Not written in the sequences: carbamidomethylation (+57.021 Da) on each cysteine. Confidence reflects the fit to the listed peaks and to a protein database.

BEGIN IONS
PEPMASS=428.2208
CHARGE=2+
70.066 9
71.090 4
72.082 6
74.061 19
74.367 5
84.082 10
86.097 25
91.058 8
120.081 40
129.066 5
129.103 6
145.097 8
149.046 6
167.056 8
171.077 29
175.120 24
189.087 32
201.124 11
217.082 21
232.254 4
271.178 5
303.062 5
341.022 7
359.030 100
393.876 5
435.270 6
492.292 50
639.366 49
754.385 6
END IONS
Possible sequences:
1) TDFGFLR, probability 0.99
PTMs: none; Calculated mass: 854.4287 Da; Matched intensity: 54%; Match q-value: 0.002
Peaks accounted for:
- 492.29: y4
- 639.37: y5
- 120.08: imm F
- 189.09: a2
- 86.10: imm L/I
- 175.12: y1
- 217.08: b2
- 74.06: a1
- 435.27: y3
- 754.39: y6
- 271.18: y2-NH3

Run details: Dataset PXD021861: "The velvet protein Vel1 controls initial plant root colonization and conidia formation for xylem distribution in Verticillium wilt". The sample under study is from Verticillium dahliae JR2. Protease: trypsin. These spectra were measured on Q Exactive HF. Fragment peaks have been charge-reduced to 1+ wherever their charge could be determined.